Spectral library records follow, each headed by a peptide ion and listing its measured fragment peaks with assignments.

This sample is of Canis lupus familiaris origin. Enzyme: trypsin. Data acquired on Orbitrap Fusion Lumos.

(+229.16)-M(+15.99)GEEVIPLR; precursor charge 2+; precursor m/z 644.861
110.071 1
173.149 1
175.119 11 y1
183.149 1
211.144 2
230.170 12 tag ion
248.180 1
329.237 1
343.254 1
368.229 7 y3-NH3
376.275 3
385.256 4 y3
433.296 1
471.277 1
498.338 2 y4
499.273 2 b3-CH4SO
533.830 1
569.843 6
586.345 1
588.430 1
597.409 3 y5
599.349 1
603.856 1
621.942 1
623.290 2
628.315 9 b4-CH4SO
637.348 3
692.311 2 b4
699.386 1
726.451 3 y6
727.383 10 b5-CH4SO
786.417 1
791.381 2 b5
812.477 2
840.468 10 b6-CH4SO
849.955 1
855.495 1 y7
904.467 1 b6
912.516 8 y8
995.555 3
1050.610 2 b8-CH4SO
1052.576 1
1066.592 1
1069.602 7
1131.623 2
1134.616 2
1224.716 100
How sure: 99%

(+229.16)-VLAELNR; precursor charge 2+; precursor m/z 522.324
101.809 2
104.932 3
108.892 3
110.071 8
112.087 5 imm(R-NH3)
115.086 5
116.070 4
117.172 3
120.081 5
120.319 3
133.310 4
136.076 8
140.070 4
141.239 4
158.092 13 y1-NH3
173.150 4
175.118 69 y1
177.442 4
183.055 7
185.052 4
185.128 4 int(LA)
186.153 7
189.875 4
212.496 4
213.086 5
221.877 4
222.234 4
230.170 80 tag ion
239.829 4
248.181 9
255.109 12
272.135 15 y2-NH3
276.166 11
290.239 6
301.243 29 a1
314.171 8 int(LAE)
322.208 5
327.117 12
329.238 39 b1
331.216 6
345.128 7
358.165 5
359.211 5
364.749 5
368.194 7
376.276 10
385.218 6 y3-NH3
402.246 29 y3
423.145 5
435.293 12
442.323 29 b2
445.154 34
447.312 6
465.882 5
494.280 8
513.361 37 b3
531.288 6 y4
534.253 7
554.514 5
602.327 15 y5
614.409 17 a4
626.383 10
642.403 100 b4
697.314 11
714.327 6
714.401 7
715.410 46 y6
727.487 5 a5
739.467 5
755.486 21 b5
797.450 5
814.479 23
829.406 11
868.505 6
874.811 5
885.517 23
886.514 70
888.526 49
983.213 5
1025.634 10
How sure: 99%

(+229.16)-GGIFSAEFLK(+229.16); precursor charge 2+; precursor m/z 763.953
106.061 7
114.104 8
115.028 9
117.198 9
121.733 8
136.076 12
149.296 9
176.094 10
178.294 10
186.152 16
230.170 100 tag ion
287.192 26 b1
292.479 14
310.491 12
312.867 13
343.254 24
344.212 22 b2
348.012 14
376.276 72 y1
429.301 47 a3
456.339 22
457.296 60 b3
489.360 20 y2
549.884 14
604.366 28 b4
636.428 37 y3
663.405 14 a5
670.435 23
691.399 35 b5
715.089 12
754.948 28 precursor-H2O^2
799.486 15
800.481 46
863.479 22 a7
870.513 17
891.477 77 b7
923.547 21 y6
967.654 13
1038.545 45 b8
1070.607 38 y7
1106.753 14
1151.627 27 b9
1368.771 20
1371.785 74
How sure: 99%